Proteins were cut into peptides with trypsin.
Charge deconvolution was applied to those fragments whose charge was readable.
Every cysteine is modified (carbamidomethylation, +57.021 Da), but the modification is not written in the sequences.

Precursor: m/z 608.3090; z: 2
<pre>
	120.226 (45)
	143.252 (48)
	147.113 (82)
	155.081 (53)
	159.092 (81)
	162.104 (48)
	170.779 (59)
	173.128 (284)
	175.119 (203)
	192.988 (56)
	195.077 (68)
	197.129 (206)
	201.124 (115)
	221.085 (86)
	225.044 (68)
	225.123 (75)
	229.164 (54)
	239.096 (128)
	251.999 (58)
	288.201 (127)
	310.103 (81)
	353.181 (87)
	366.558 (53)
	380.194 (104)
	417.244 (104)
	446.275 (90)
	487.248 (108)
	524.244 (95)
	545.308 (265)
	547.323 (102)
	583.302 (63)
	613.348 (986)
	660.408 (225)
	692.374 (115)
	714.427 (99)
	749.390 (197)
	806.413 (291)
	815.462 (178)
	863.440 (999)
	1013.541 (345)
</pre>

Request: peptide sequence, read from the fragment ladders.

Precursor neutral mass is 1214.603 Da (m/z 608.3090, charge state 2+).

y ladder from the C-terminus, baseline water + proton = 19.018:
y1 175.119: +156.101 = R
y2 288.201: +113.082 = L/I
y3 417.244: +129.043 = E
y4 545.308: +128.064 = Q
y5 692.374: +147.066 = F
y6 749.390: +57.016 = G
y7 806.413: +57.023 = G
y8 863.440: +57.027 = G
From the final y ion to the whole peptide (MH+): 352.17 = residues not identified by this step

b ions, from the N-terminus, starting at a proton (1.007):
b(n) 225.123: +224.116 = residues not identified by this step
b(n) 353.181: +128.058 = Q
b(n) 524.244: +171.063 = tentatively G + N, order unknown

Partial sequence: {224.116}QGGGFQELR. I and L are not distinguished.

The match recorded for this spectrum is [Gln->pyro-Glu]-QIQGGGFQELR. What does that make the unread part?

224.116: [Gln->pyro-Glu]-QI, 224.116 by calculation
Its calculated mass is 1214.604 Da, and the precursor gives 1214.603.

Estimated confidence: secure, 99%
Peak assignments: [(175.119, "y1"), (197.129, "a2"), (225.123, "b2"), (288.201, "y2"), (353.181, "b3"), (417.244, "y3"), (487.248, "y9-H2O²⁺"), (524.244, "b6"), (545.308, "y4"), (692.374, "y5"), (749.390, "y6"), (806.413, "y7"), (863.440, "y8")]